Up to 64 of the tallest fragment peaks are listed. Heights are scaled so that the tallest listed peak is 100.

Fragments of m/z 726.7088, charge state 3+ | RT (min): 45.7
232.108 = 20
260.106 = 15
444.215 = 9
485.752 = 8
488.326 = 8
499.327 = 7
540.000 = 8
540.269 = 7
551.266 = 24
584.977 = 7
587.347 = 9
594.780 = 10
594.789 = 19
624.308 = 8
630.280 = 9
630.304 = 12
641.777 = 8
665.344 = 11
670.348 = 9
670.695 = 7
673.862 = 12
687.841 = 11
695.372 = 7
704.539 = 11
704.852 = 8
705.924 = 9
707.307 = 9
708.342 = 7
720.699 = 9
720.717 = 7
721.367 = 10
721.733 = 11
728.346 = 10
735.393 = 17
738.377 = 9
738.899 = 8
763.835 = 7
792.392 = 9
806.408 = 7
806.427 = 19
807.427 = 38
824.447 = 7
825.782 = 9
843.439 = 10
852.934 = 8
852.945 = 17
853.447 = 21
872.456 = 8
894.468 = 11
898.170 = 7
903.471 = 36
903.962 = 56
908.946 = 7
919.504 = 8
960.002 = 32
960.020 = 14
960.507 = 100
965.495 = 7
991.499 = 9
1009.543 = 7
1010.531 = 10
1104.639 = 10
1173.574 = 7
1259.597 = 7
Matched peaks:
y5: 551.266
y7 +AL: 735.393
y8 +A: 806.427
y9 +L: 919.504
y16^2+: 824.447
y17^2+ +G: 852.945
y18^2+ +T: 903.471
y19^2+ +I: 960.002
y20^2+ +V: 1009.543
b2 +C[Carbamidomethyl]V: 260.106
b11^2+: 594.789
b12 +A: 1259.597
b12^2+: 630.304
y18-H2O^2+: 894.468
a2: 232.108
prec-H2O^3+: 720.699
y17^2+ isotope: 853.447
Proposed peptide: C[Carbamidomethyl]VITGGDRTDIALAALDTSTK
Estimated confidence: 99%
Mods: carbamidomethylation on C1
Calculated mass: 2177.0998 Da
Precursor mass error: +2.2 ppm
Backbone bonds with an ion: 10 of 20
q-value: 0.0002
Source protein: DRTGG domain-containing protein (NEF87_001704, A0ABY6HSH7)
Location: 264-284
Species: Candidatus Lokiarchaeum

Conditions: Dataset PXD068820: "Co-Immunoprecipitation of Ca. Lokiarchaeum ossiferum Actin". Species of origin: Candidatus Lokiarchaeum ossiferum. Sample details: material: formaldehyde-crosslinked cell lysate; treatment: IgG beads (control); extract: immunoprecipitation, on-bead digest. Protease: trypsin. Measurements were performed with timsTOF HT as the instrument.